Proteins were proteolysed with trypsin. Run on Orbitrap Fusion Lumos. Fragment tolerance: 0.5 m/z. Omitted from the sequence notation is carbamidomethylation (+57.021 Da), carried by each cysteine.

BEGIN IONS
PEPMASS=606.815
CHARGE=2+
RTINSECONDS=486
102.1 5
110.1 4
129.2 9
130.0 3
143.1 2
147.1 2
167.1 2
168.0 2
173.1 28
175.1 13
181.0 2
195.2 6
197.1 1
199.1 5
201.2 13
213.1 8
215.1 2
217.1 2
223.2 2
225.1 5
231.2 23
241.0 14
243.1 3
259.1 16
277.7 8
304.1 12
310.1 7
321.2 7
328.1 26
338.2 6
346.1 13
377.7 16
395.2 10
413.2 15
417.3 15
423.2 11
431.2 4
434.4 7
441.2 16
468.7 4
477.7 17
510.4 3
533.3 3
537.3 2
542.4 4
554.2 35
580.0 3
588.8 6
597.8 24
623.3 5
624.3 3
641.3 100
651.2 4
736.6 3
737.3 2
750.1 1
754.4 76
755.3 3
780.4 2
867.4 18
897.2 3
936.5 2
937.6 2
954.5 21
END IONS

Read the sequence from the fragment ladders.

For the precursor at m/z 606.815 in charge state 2+, the neutral mass is 1211.615 Da.

Start at 19.018 (water plus a proton) and follow the y series from the C-terminus:
y1 175.1: +156.1 = R
y2 304.1: +129.0 = E
y3 417.3: +113.2 = L/I
y4 554.2: +136.9 = H
y5 641.3: +87.1 = S
y6 754.4: +113.1 = L/I
y7 867.4: +113.0 = L/I
y8 954.5: +87.1 = S
The gap from the last y ion to the whole peptide (MH+) is 258.1, which corresponds to possibly E + E

b series, read from the N-terminus, beginning at a proton (1.007):
b2 259.1: +258.1 = possibly E + E
b3 346.1: +87.0 = S

Putting the steps together: <gap 258.1>SLLSHLER. This is not a full sequence. Mass does not tell L from I, so L stands for either.

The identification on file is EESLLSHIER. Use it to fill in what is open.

EE accounts for the 258.1 gap (calc. 258.085).
Its calculated mass is 1211.615 Da, and the precursor gives 1211.615.

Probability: 0.99
Fragment matches: a1 at 102.1, Imm-H at 110.1, y1 at 175.1, a2 at 231.2, b2-H2O at 241.0, b2 at 259.1, y2 at 304.1, y5++ at 321.2, b3-H2O at 328.1, b3 at 346.1, y6++ at 377.7, y3 at 417.3, a4 at 431.2, y7++ at 434.4, b4-H2O at 441.2, y8++ at 477.7, y4-NH3 at 537.3, y9++ at 542.4, y4 at 554.2, prec-H2O++ at 597.8, y5-H2O at 623.3, y5 at 641.3, y6 at 754.4, y6 isotope at 755.3, y7 at 867.4, y8-H2O at 936.5, y8 at 954.5